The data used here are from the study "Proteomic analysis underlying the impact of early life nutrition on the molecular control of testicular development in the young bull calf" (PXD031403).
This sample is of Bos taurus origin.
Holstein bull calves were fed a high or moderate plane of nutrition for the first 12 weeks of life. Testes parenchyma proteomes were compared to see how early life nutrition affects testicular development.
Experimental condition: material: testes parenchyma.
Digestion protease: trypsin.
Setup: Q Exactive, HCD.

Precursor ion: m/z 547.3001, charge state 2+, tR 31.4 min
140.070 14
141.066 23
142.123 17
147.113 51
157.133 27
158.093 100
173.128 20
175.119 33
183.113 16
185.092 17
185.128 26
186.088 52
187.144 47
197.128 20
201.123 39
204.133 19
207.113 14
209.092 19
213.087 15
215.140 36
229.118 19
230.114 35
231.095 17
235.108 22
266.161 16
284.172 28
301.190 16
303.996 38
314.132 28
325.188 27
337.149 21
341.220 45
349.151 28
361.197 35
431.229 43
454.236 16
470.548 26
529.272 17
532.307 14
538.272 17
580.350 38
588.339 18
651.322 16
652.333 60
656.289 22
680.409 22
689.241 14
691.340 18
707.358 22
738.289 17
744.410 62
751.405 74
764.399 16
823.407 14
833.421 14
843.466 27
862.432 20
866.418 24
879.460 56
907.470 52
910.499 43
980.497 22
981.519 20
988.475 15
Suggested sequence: ITQVSM(ox)ASLK
ID confidence: 99%
Competing matches: none in contention
Modifications: oxidation on M6; Explained intensity: 25%; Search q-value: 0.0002; Source protein: Exocyst complex component 2 (EXOC2, E1BDW9); Position in protein: 744-753; Protein's organism: Bos taurus; Observed mass: 1092.586 Da; Order not fixed by the main ion series: I1-T2, S5-L9
Interpreted peaks:
147.113: y1 +K
652.333: y6
751.405: y7 +V
879.460: y8 +Q
215.140: b2 +IT
588.339: y6-CH4SO
862.432: y8-NH3
431.229: y8-H2O 2+
197.128: b2-H2O
325.188: b3-H2O
187.144: a2